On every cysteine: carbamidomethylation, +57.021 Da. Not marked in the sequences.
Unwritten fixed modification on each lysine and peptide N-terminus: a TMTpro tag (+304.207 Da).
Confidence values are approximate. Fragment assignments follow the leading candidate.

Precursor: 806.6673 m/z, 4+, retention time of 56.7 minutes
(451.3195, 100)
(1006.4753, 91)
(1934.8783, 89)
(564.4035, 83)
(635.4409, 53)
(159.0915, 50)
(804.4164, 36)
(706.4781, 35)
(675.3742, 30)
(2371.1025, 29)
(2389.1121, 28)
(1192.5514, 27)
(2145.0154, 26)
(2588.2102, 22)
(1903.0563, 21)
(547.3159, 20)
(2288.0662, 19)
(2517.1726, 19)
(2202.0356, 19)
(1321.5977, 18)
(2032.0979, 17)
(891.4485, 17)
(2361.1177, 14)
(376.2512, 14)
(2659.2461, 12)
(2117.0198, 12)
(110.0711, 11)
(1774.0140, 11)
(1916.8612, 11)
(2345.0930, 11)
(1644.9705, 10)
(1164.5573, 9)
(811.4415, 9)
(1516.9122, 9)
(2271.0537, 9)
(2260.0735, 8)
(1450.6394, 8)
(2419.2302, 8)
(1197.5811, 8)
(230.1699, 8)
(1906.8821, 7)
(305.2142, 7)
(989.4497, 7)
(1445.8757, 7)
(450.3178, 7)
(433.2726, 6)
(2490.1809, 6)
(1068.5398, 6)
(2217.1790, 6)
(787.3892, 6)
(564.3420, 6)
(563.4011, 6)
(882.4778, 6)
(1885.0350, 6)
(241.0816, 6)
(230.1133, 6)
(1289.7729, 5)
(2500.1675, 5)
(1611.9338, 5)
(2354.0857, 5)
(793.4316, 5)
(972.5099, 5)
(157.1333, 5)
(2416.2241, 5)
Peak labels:
- 451.3195: y1
- 564.4035: y2
- 635.4409: y3
- 706.4781: y4
- 1289.7729: y10
- 1445.8757: y11
- 1516.9122: y12
- 1644.9705: y13
- 1774.0140: y14
- 1903.0563: y15
- 2032.0979: y16
- 376.2512: b1
- 433.2726: b2
- 547.3159: b3
- 675.3742: b4
- 804.4164: b5
- 891.4485: b6
- 1006.4753: b7
- 1192.5514: b8
- 1321.5977: b9
- 1450.6394: b10
- 1934.8783: b14
- 2145.0154: b16
- 2202.0356: b17
- 1885.0350: y15-H2O
- 787.3892: b5-NH3
- 989.4497: b7-NH3
- 1916.8612: b14-H2O
- 2271.0537: b18-H2O
- 2500.1675: b20-H2O
- 1164.5573: a8
- 1906.8821: a14
- 2117.0198: a16
- 230.1133: internal-TQ
- 159.0915: imm W
- 305.2142: intact tag
Proposed sequence: AGNQESDWEEEQARPLGSTQAALK
Estimated probability: 99%
Theoretical neutral mass: 3222.6402 Da
Precursor error: -0.0 ppm
Share of listed intensity explained: 76%
Bonds covered: 20 of 23
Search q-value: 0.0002
Species: Rattus norvegicus
Precursor neutral mass: 3222.640 Da
Order not fixed by the main ion series: P15-L16, S18-Q20

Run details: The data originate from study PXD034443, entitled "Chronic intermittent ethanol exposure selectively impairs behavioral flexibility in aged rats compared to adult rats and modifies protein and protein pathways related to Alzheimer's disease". Organism(s): Rattus norvegicus. Recorded for this sample: material: hippocampus; time: young adult (8 weeks old at start); tmt mix: ethanol gavage and water gavage rats; fraction: 16. Cleaved with trypsin. The measurements were made on Q Exactive HF.